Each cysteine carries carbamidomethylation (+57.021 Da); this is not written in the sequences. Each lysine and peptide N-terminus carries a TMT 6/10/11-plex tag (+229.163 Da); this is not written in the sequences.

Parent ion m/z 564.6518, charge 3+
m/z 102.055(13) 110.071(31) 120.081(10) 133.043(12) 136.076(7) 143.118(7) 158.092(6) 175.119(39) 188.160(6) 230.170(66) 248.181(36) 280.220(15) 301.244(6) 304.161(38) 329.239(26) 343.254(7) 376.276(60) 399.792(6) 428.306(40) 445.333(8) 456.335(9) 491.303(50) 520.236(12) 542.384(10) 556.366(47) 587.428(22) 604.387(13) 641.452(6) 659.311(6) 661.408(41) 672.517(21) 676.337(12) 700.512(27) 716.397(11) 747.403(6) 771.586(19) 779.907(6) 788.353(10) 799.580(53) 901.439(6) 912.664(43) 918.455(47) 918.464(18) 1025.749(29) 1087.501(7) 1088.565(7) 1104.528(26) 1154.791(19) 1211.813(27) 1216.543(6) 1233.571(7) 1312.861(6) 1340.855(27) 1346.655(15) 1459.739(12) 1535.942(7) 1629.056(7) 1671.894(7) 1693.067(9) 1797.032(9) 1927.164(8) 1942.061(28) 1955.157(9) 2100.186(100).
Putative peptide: VVQCSDLGLDK
How sure: 0.99
Mods: only the fixed ones | Calculated mass: 1690.9330 Da | Share of listed intensity explained: 33% | Species: Homo sapiens | Neutral mass: 1690.934 Da
Ion assignments:
m/z 102.055(13)(?) 110.071(31)(?) 120.081(10)(?) 133.043(12)(immonium C(cam)) 136.076(7)(?) 143.118(7)(?) 158.092(6)(?) 175.119(39)(?) 188.160(6)(?) 230.170(66)(intact tag) 248.181(36)(?) 280.220(15)(?) 301.244(6)(a1) 304.161(38)(?) 329.239(26)(b1) 343.254(7)(?) 376.276(60)(y1) 399.792(6)(?) 428.306(40)(b2) 445.333(8)(?) 456.335(9)(?) 491.303(50)(y2) 520.236(12)(?) 542.384(10)(?) 556.366(47)(b3) 587.428(22)(?) 604.387(13)(y3) 641.452(6)(?) 659.311(6)(?) 661.408(41)(y4) 672.517(21)(?) 676.337(12)(?) 700.512(27)(?) 716.397(11)(b4) 747.403(6)(?) 771.586(19)(?) 779.907(6)(?) 788.353(10)(?) 799.580(53)(?) 901.439(6)(?) 912.664(43)(?) 918.455(47)(b6) 918.464(18)(?) 1025.749(29)(?) 1087.501(7)(?) 1088.565(7)(b8) 1104.528(26)(?) 1154.791(19)(?) 1211.813(27)(?) 1216.543(6)(?) 1233.571(7)(?) 1312.861(6)(?) 1340.855(27)(?) 1346.655(15)(?) 1459.739(12)(?) 1535.942(7)(?) 1629.056(7)(?) 1671.894(7)(?) 1693.067(9)(?) 1797.032(9)(?) 1927.164(8)(?) 1942.061(28)(?) 1955.157(9)(?) 2100.186(100)(?).

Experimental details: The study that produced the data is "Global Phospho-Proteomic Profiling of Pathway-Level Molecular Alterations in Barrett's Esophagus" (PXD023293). Source species: Homo sapiens. Experimental condition: material: esophageal biopsy; multiplexed: Barrett's esophagus, paired adjacent normal and non-Barrett's control biopsies. Enzyme used for proteolysis: trypsin. The data come from Q Exactive HF-X. These are deconvoluted peaks, so an ion of higher charge, the precursor included, can appear at its 1+ m/z.